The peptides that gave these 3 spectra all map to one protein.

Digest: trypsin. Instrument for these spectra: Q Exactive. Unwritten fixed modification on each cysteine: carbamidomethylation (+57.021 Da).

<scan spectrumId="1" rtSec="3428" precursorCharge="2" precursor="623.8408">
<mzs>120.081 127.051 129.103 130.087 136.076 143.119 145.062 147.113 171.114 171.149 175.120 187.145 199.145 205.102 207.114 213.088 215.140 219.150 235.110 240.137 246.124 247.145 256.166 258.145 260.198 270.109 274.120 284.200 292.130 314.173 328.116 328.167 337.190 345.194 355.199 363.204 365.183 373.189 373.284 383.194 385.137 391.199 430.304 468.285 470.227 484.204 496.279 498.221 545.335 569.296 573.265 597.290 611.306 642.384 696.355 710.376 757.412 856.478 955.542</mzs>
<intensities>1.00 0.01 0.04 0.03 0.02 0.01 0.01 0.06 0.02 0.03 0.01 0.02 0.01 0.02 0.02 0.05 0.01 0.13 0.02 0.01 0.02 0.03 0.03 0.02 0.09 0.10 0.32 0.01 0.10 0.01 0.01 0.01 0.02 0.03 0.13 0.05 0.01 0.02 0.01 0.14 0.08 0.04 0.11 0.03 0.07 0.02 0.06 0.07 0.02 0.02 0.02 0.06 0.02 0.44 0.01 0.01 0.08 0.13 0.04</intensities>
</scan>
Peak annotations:
120.08 → immonium F
127.05 → b2-H2O
129.10 → y1-H2O
130.09 → y1-NH3
143.12 → int. GI-CO
145.06 → b2
147.11 → y1
171.11 → int. GI
171.15 → int. VV-CO
199.15 → int. VV
207.11 → int. SF-CO
213.09 → int. DP
219.15 → int. FV-CO
235.11 → int. SF
247.15 → int. FV
260.20 → y2
270.11 → int. PDG
274.12 → b3-H2O
284.20 → int. GII
292.13 → b3
314.17 → int. VVD
328.12 → int. DPD
363.20 → a4
373.19 → b4-H2O
373.28 → y3
383.19 → int. PDGI
385.14 → int. DPDG
391.20 → b4
430.30 → y4
496.28 → int. PDGII
545.34 → y5
642.38 → y6
757.41 → y7
856.48 → y8
955.54 → y9
Suggested sequence: GSFVVDPDGIIK
Estimated probability: 0.99
Could also be: -

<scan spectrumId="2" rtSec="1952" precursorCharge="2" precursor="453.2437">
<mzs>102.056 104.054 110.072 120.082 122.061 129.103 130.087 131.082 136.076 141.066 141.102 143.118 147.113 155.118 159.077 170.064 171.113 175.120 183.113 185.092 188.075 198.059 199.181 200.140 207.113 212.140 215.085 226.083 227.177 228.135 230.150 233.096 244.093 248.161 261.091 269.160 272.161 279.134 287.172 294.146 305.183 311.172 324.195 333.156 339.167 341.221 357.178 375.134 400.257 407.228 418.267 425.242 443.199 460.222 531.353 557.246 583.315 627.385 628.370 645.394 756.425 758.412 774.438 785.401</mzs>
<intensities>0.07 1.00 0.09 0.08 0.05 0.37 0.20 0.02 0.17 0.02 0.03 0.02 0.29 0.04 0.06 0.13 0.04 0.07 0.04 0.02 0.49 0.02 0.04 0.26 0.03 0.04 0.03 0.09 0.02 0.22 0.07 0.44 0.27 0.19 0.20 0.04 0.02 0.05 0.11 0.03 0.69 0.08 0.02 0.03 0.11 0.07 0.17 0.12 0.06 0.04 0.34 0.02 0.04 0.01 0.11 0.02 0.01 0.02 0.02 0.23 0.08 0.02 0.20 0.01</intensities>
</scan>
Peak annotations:
102.06 → immonium E
104.05 → immonium M
129.10 → y1-H2O
130.09 → y1-NH3
131.08 → int. GT-CO
141.07 → int. GT-H2O
143.12 → int. IG-CO
147.11 → y1
159.08 → int. GT
171.11 → int. IG
199.18 → int. LI-CO
200.14 → int. NL-CO
226.08 → int. EN-H2O
227.18 → int. LI
228.14 → int. NL
230.15 → y2-H2O
233.10 → a2
244.09 → int. EN
248.16 → y2
261.09 → b2
272.16 → int. IGT
287.17 → y3-H2O
305.18 → y3
339.17 → int. ENL-H2O
341.22 → int. NLI
357.18 → int. ENL
375.13 → b3
400.26 → y4-H2O
418.27 → y4
531.35 → y5
627.39 → y6-H2O
628.37 → y6-NH3
645.39 → y6
756.43 → y7-H2O
774.44 → y7
Suggested sequence: MENLIGTK
Estimated probability: 0.99
Could also be: -

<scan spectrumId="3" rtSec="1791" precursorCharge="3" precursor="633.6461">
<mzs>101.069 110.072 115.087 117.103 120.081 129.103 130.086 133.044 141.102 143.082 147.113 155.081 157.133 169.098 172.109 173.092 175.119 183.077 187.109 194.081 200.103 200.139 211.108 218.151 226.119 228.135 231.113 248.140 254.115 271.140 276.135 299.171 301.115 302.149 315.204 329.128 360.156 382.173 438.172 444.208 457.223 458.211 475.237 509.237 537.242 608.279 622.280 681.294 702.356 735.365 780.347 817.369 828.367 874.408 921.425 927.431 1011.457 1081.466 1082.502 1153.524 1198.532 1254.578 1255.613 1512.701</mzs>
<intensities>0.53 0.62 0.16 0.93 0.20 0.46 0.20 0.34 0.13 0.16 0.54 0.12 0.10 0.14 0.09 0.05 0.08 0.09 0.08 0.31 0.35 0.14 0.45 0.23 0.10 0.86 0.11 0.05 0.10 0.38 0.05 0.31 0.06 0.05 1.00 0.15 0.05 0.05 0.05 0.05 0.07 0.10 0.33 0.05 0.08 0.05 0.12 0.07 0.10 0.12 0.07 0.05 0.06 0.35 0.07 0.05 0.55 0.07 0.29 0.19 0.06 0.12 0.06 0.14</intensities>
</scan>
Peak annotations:
101.07 → immonium Q
110.07 → immonium H
115.09 → int. AA-CO
120.08 → immonium F
129.10 → y1-H2O
130.09 → y1-NH3
133.04 → immonium C(cam)
141.10 → int. PA-CO
143.08 → int. AA
147.11 → y1
155.08 → int. TA-H2O
169.10 → int. PA
172.11 → int. QA-CO
173.09 → int. TA
200.10 → int. QA
200.14 → a2
211.11 → b2-NH3
218.15 → y2
228.14 → b2
248.14 → int. QF-CO
271.14 → int. QAA
276.14 → int. QF
299.17 → b3
301.12 → int. GDQ
315.20 → y3
329.13 → int. CPA
438.17 → int. HGDQ
457.22 → y4-H2O
458.21 → y4-NH3
475.24 → y4
702.36 → y6
874.41 → y8
1011.46 → y9
1082.50 → y10
1153.52 → y11
1254.58 → y12
1512.70 → y14-NH3
Suggested sequence: VQAAQFTAAHGDQVCPAK
Estimated probability: 0.99
Could also be: -

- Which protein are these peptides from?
  Alkyl hydroperoxide reductase C (HMPREF9195_01666, A0AA87TEP1, Treponema medium).

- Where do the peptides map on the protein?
  MENLIGTK (1-8), GSFVVDPDGIIK (122-133), VQAAQFTAAHGDQVCPAK (153-170).

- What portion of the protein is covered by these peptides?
  The peptides cover 38 of the 188 residues, i.e. 20%.